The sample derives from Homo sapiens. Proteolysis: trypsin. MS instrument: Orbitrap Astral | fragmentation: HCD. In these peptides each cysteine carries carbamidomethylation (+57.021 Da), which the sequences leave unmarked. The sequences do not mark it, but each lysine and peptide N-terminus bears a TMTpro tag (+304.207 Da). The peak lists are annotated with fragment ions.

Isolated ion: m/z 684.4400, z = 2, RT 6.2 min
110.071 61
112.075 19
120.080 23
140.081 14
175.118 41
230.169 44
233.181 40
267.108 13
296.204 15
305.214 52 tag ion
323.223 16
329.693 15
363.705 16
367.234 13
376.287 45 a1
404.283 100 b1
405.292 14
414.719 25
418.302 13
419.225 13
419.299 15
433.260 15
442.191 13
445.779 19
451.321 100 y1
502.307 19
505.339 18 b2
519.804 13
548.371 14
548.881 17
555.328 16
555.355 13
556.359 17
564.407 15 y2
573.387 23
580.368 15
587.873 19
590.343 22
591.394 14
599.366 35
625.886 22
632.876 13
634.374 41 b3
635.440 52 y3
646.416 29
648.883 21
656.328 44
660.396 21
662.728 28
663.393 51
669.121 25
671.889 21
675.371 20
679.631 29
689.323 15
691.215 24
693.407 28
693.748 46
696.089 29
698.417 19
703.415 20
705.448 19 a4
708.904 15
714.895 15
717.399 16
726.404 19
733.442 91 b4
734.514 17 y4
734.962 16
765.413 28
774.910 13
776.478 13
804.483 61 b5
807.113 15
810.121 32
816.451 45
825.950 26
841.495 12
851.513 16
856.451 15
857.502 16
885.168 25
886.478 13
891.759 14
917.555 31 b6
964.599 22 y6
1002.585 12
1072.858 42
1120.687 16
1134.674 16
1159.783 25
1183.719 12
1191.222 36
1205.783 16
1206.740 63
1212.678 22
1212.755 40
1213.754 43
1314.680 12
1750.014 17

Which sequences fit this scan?
VTEVALK - 0.98

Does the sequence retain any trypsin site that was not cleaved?
No.

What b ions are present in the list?
b1, b2, b3, b4, b5 and b6.